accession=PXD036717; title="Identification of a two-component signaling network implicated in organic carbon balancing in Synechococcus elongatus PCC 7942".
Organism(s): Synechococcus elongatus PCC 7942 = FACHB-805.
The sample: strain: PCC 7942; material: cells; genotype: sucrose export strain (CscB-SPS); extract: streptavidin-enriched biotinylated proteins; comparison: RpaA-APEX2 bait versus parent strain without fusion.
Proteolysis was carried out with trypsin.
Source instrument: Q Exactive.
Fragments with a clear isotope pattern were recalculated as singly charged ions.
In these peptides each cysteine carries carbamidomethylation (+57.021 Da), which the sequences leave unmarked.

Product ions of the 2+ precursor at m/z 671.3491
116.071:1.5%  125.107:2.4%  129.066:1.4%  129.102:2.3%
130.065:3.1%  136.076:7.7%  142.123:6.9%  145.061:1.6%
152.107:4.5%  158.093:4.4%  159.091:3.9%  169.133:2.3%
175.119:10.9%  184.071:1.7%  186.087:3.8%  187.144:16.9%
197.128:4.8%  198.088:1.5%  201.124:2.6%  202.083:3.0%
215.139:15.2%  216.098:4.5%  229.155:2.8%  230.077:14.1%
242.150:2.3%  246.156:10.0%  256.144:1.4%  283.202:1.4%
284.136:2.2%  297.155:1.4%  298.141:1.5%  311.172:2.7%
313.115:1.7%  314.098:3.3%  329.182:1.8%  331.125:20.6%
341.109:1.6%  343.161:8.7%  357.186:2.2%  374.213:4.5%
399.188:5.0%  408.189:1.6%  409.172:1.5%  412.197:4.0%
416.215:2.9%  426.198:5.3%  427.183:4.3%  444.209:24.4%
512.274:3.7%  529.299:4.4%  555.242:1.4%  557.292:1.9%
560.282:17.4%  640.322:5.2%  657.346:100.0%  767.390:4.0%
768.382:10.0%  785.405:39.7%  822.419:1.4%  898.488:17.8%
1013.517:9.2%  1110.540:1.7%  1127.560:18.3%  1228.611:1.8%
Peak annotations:
y5	657.35
y6	785.41
b4	444.21
internal-TND	331.13
y9	1127.56
y7	898.49
a2	187.14
b2	215.14
internal-ND	230.08
y1	175.12
y6-NH3	768.38
y2	246.16
y8	1013.52
internal-NDI	343.16
b4-H2O	426.20
y5-NH3	640.32
b2-H2O	197.13
internal-TN	216.10
y3	374.21
a5	529.30
y1-NH3	158.09
b4-NH3	427.18
internal-QPW	412.20
Imm-W	159.09
internal-ND-CO	202.08
a4	416.22
b3-H2O	311.17
internal-IQ	242.15
y3-NH3	357.19
b5	557.29
y10	1228.61
b3	329.18
y9-NH3	1110.54
internal-TND-H2O	313.12
internal-TN-H2O	198.09
Match: LTNDIQPWQAR, 0.99
Mods: none
Elemental formula: C59H92N18O18
Precursor mass error: -0.0 ppm
Matched intensity: 80%
Cleavages seen: 9 of 10
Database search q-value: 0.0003
Observed mass: 1340.684 Da
Order not fixed by the main ion series: P7-W8